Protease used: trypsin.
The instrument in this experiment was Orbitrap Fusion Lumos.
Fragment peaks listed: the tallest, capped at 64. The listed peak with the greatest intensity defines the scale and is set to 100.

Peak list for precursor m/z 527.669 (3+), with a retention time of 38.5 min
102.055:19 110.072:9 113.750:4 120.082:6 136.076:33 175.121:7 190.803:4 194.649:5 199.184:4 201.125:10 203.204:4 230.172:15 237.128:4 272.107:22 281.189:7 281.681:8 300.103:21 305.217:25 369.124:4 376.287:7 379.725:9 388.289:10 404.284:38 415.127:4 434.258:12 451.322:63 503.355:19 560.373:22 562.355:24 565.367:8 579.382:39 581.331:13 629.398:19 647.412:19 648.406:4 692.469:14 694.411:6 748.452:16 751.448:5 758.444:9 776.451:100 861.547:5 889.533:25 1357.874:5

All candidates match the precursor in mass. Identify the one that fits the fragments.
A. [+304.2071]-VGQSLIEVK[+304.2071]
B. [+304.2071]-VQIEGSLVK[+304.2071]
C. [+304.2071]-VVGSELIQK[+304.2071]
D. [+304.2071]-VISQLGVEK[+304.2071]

Answer: C, [+304.2071]-VVGSELIQK[+304.2071]. Match counts for b and y ions: 2 for A, 2 for B, 9 for C and 2 for D.

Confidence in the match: almost certain
Fragment assignments:
* 776.451 = b5
* 451.322 = y1
* 579.382 = y2
* 404.284 = b1
* 305.217 = cleaved tag
* 889.533 = b6
* 562.355 = y2-NH3
* 560.373 = b3
* 629.398 = b4-H2O
* 102.055 = immonium E
* 503.355 = b2
* 647.412 = b4
* 748.452 = a5
* 692.469 = y3
* 758.444 = b5-H2O
* 281.681 = y2-NH3++
* 376.287 = a1